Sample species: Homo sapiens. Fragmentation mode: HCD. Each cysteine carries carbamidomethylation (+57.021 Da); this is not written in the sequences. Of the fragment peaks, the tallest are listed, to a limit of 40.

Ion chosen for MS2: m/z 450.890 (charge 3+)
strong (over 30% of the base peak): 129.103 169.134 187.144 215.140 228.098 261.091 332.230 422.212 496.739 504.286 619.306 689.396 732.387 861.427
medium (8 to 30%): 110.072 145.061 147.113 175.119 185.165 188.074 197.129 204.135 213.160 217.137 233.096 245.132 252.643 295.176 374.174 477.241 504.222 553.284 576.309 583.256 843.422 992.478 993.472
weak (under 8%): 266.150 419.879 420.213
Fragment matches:
  147.113 y_1 +K
  204.135 y_2 +G
  332.230 y_3 +K
  504.286 y_5 +GD
  252.643 y_5^2
  619.306 y_6 +D
  732.387 y_7 +I
  861.427 y_8 +E
  992.478 y_9 +M
  496.739 y_9^2
  553.284 y_10^2 +L
  145.061 b_2 +GS
  129.103 y_1-18
  843.422 y_8-18
  422.212 y_8-18^2
  228.098 b_3-18
  187.144 internal-TL-28
  197.129 internal-TL-18
  215.140 internal-TL
  217.137 internal-LM-28
  233.096 internal-ME-28
  245.132 internal-LM
  261.091 internal-ME
  374.174 internal-LME
Proposed sequence: GSTLMEIDGDKGK
Probability correct: 99%
Formula: C55H95N15O22S
Calculated mass: 1349.6497 Da
Share of listed intensity explained: 75%
Cleavages seen: 10 of 12
Species: Homo sapiens
Observed mass: 1349.648 Da